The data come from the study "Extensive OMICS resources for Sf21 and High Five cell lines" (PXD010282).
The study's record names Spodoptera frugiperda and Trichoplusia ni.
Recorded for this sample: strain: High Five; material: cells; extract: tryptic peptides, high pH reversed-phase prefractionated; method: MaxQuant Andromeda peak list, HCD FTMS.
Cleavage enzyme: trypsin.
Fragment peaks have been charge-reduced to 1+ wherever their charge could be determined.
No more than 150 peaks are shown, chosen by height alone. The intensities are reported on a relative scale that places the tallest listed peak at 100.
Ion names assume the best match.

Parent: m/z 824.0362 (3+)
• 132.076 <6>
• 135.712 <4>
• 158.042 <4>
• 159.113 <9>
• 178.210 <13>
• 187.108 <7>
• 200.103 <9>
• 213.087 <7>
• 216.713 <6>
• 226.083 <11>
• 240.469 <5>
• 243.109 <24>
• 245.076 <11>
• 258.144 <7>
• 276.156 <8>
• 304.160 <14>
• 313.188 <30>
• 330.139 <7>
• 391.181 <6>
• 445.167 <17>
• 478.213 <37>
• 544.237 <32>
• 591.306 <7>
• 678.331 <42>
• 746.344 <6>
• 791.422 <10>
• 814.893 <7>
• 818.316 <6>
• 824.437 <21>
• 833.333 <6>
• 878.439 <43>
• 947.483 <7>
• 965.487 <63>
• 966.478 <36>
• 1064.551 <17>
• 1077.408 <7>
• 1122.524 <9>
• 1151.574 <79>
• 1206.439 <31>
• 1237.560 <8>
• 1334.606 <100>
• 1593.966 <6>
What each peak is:
159.113 → internal VS-CO
187.108 → internal VS
226.083 → b2-NH3+
243.109 → b2+
245.076 → internal DE
258.144 → y2-H2O+
276.156 → y2+
330.139 → b3+
391.181 → y3+
445.167 → b4+
478.213 → y4+
544.237 → b5+
591.306 → y5+
678.331 → y6+
746.344 → y14-NH3++
791.422 → y7+
833.333 → b8+
878.439 → y8+
947.483 → y9-H2O+
965.487 → y9+
1064.551 → y10+
1077.408 → b10+
1151.574 → y11+
1206.439 → b11+
Likeliest peptide: NQSDVSSDEDEISVSSLSISDEK (0.99)
PTMs: none | Precursor mass error: -0.4 ppm | Matched intensity: 63% | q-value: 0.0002 | Protein's organism: Trichoplusia ni | Observed mass: 2469.087 Da